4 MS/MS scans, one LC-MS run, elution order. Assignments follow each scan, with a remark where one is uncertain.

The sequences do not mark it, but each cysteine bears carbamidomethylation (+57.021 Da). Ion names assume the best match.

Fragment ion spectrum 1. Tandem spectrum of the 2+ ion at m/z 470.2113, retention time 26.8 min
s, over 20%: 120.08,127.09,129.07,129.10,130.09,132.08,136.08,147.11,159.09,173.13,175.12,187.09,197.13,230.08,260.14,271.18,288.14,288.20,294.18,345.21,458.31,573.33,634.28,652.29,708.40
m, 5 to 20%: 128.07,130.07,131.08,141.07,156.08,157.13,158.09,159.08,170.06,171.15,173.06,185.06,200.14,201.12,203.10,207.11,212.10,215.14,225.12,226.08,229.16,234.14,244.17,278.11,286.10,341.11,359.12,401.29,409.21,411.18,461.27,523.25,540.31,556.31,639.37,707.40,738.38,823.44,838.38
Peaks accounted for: y1 +K = 147.11, y2 +F = 294.18, y3 +D = 409.21, y4 +N = 523.25, y5 +E = 652.29, y6 +W = 838.38, b2 +TW = 288.14, y1-H2O = 129.10, y1-NH3 = 130.09, y5-H2O = 634.28, y6-NH3++ = 411.18, a2 = 260.14, int. END-H2O = 341.11, int. END = 359.12, imm. F = 120.08, imm. W = 159.09
Proposed peptide: TWENDFK (confidence 0.90)
Elemental formula: C43H58N10O14 | Theoretical neutral mass: 938.4134 Da | Share of listed intensity explained: 40% | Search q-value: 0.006 | Measured neutral mass: 938.408 Da

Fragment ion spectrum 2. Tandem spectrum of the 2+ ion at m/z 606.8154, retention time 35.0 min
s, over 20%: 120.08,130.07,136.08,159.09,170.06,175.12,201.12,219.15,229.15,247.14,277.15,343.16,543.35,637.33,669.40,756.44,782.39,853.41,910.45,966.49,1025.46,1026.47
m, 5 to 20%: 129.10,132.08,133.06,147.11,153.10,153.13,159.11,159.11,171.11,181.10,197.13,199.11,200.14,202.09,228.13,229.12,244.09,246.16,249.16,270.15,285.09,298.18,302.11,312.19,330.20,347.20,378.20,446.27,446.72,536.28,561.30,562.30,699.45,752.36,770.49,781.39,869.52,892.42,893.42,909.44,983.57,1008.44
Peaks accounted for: y1 +R = 175.12, y4 +PYT = 536.28, y5 +T = 637.33, y6 +D = 752.36, y7 +T = 853.41, y8 +L = 966.49, b2 +FV = 247.14, a2 = 219.15, imm. F = 120.08, imm. Y = 136.08
Proposed peptide: FVLTDTPYTR (confidence 0.95)
Elemental formula: C56H85N13O17 | Theoretical neutral mass: 1211.6186 Da | Share of listed intensity explained: 25% | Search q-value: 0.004 | Measured neutral mass: 1211.616 Da
Looks chimeric with: WDQGYDVTAR [z=2] - y2 = 246.16, b2 = 302.11, y3 = 347.20, y4 = 446.27, y5 = 561.30, y7 = 781.39, y8 = 909.44

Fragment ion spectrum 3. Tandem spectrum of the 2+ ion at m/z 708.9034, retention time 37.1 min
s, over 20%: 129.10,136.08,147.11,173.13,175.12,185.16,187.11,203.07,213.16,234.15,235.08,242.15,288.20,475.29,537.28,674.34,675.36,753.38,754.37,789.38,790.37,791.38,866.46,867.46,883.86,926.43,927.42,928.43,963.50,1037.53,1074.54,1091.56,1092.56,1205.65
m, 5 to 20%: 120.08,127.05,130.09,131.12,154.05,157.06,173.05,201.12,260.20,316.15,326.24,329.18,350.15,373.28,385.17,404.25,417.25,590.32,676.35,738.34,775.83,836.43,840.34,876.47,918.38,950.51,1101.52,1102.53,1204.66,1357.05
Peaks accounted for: y1 +K = 147.11, y2 +L = 260.20, y3 +L = 373.28, y8 = 876.47, y9 +S = 963.50, y10 +Q = 1091.56, y11 +I = 1204.66, b2 +VL = 213.16, b3 +I = 326.24, y1-H2O = 129.10, y1-NH3 = 130.09, y10-NH3 = 1074.54, y10-H2O++ = 537.28, b7-H2O = 753.38, b7-NH3 = 754.37, b9-NH3 = 928.43, a2 = 185.16, int. IQS = 329.18, y10 isotope = 1092.56
Proposed peptide: VLIQSDDSSVLLK (confidence 0.95)
Elemental formula: C62H109N15O22 | Theoretical neutral mass: 1415.7872 Da | Share of listed intensity explained: 37% | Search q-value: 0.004 | Measured neutral mass: 1415.792 Da
Looks chimeric with: SDLSM(ox)IYDAGLSK [z=2] - b2 = 203.07, y2 = 234.15, b3 = 316.15, y4 = 404.25, y5 = 475.29, y6 = 590.32, y8 = 866.46

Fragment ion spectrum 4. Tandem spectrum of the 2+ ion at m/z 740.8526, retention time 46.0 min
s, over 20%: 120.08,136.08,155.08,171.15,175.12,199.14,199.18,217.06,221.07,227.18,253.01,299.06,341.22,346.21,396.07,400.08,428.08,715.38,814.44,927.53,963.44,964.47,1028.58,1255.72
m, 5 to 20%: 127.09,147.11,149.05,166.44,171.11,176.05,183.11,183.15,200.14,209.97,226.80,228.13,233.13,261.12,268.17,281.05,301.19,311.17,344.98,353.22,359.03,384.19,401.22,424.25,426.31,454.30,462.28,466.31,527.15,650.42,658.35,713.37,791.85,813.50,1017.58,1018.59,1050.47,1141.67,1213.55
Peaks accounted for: nothing assigned
Proposed peptide: no confident match
Measured neutral mass: 1479.691 Da

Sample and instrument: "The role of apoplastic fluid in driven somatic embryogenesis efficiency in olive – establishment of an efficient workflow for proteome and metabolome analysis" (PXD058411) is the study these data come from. Origin (species): Olea europaea subsp. europaea. The sample: strain: cultivar Galega vulgar, embryogenic line; material: conditioned culture medium (secretome). Digest: trypsin. The mass spectrometer was Orbitrap Exploris 240.